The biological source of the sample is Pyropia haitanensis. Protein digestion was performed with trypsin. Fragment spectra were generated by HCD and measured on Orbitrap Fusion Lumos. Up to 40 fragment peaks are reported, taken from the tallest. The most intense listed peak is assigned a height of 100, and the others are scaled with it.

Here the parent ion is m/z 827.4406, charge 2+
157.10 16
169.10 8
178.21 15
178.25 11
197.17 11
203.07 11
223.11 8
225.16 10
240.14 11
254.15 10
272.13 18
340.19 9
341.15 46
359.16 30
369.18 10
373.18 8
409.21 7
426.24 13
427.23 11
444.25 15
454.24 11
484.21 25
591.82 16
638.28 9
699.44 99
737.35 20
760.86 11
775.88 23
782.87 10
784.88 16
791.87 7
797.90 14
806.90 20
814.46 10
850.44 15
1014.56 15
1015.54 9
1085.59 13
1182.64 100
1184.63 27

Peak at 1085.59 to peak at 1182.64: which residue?
The spacing of 97.05 matches proline (P), whose residue mass is 97.05.

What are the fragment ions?
699.44: y7+
814.46: y8+
1014.56: y10+
1085.59: y11+
1182.64: y12+
591.82: y12++
157.10: b2+
272.13: b3+
359.16: b4+
341.15: b4-H2O+
454.24: b5-H2O+
203.07: internal DS
240.14: internal PAA
254.15: internal PGV
369.18: internal PAAE
484.21: internal PAAED

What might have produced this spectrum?
GVDSIPAAEDPGVLSVK
Assignment confidence: 99%
Could also be: none in contention

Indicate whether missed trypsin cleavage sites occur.
None.

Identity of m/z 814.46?
The identity of the m/z 814.46 peak is y8+: the last 8 residues (DPGVLSVK), charge 1+.